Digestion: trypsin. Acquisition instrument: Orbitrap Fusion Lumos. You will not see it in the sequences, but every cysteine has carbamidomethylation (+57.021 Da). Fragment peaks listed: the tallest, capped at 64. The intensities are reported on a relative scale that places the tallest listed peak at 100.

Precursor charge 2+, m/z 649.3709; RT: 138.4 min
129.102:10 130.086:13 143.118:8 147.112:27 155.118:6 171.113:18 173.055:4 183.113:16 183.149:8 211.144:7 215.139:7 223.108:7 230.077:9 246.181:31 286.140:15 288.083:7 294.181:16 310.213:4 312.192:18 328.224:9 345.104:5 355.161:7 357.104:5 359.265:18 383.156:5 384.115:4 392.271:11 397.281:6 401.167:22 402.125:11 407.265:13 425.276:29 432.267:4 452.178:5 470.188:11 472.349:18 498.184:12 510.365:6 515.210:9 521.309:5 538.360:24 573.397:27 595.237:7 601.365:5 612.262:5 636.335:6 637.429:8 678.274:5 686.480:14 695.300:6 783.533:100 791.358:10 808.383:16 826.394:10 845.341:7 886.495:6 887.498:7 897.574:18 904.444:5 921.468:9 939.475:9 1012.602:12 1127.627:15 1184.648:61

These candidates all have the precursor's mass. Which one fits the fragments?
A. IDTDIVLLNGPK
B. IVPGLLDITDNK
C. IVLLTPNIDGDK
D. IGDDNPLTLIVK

IGDDNPLTLIVK, labeled D. Matched b and y ions by option: 2 for A, 3 for B, 3 for C and 19 for D.

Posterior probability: 99%
Ion assignments: y1+ = 147.11, y2+ = 246.18, y3+ = 359.27, y4+ = 472.35, y5+ = 573.40, y6+ = 686.48, y7+ = 783.53, y7++ = 392.27, y8+ = 897.57, y9+ = 1012.60, y10+ = 1127.63, y11+ = 1184.65, b2+ = 171.11, b3+ = 286.14, b4+ = 401.17, b5+ = 515.21, b6+ = 612.26, b8+ = 826.39, b9+ = 939.48, y1-H2O+ = 129.10, y1-NH3+ = 130.09, b4-H2O+ = 383.16, b5-NH3+ = 498.18, b6-NH3+ = 595.24, b8-H2O+ = 808.38, b9-H2O+ = 921.47, a2+ = 143.12, int. GD = 173.06, int. PL-CO = 183.15, int. PL = 211.14, int. LT = 215.14, int. DN = 230.08, int. GDD = 288.08, int. PLT-H2O = 294.18, int. LTL-H2O = 310.21, int. PLT = 312.19, int. LTL = 328.22, int. DDN = 345.10, int. GDDN = 402.13, int. PLTL = 425.28, int. PLTLI = 538.36, int. PLTLIV = 637.43